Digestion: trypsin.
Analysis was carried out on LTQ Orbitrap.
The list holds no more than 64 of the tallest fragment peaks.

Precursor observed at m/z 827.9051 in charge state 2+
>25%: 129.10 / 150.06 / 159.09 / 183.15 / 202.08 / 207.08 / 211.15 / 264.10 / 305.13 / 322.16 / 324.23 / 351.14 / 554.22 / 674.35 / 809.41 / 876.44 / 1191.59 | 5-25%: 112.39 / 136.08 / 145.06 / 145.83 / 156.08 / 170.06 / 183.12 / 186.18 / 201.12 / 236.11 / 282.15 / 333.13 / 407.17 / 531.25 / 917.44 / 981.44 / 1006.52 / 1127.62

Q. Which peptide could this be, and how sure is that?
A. WYGM[Oxidation]KPTTPIISGGM - confident, 99%

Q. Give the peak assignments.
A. 150.06 y1, 207.08 y2, 264.10 y3, 351.14 y4, 674.35 y7, 876.44 y9, 407.17 b3, 554.22 b4, 981.44 b8, 1191.59 b10, 333.13 y4-18, 531.25 b9-17^2, 322.16 a2, 145.06 int. SG, 183.15 int. PI-28, 201.12 int. IS, 202.08 int. SGG, 211.15 int. PI, 324.23 int. PII, 136.08 immonium Y, 159.09 immonium W

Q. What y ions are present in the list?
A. y1, y2, y3, y4, y7 and y9.

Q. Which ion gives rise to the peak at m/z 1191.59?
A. For m/z 1191.59, the assignment is b10: the first 10 residues (WYGMKPTTPI), charge 1+.

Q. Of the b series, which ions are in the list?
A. b3, b4, b8 and b10.